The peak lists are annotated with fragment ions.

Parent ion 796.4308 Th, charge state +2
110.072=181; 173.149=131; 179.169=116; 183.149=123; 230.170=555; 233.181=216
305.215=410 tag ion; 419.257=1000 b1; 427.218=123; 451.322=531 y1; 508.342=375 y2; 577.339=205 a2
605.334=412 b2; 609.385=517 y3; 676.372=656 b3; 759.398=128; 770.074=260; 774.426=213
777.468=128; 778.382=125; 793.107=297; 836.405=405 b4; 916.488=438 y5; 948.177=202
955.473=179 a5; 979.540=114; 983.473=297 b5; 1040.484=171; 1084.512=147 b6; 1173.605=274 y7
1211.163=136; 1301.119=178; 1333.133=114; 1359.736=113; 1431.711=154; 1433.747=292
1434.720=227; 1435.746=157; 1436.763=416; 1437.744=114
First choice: (+304.21)-NWAC(+57.02)FTGK(+304.21)
Estimated probability: 99%
Molecular formula: C60[13C]14H112N14[15N]4O18S
Theoretical neutral mass: 1590.8474 Da
Precursor error: -0.2 ppm
Backbone bonds with an ion: 7 of 7
Source protein: Dipeptidyl peptidase 1 (CTSC, P53634)
Precursor neutral mass: 1590.847 Da
Residues the ladder does not order: none

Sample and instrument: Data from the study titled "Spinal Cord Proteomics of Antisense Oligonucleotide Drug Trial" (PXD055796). The sample under study is from Homo sapiens. Sample conditions: run type: fraction series; material: spinal cord tissue; extract: high-pH reversed-phase peptide fraction; fraction: 25. Enzyme: trypsin. Fragment spectra were generated by HCD and measured on Orbitrap Astral.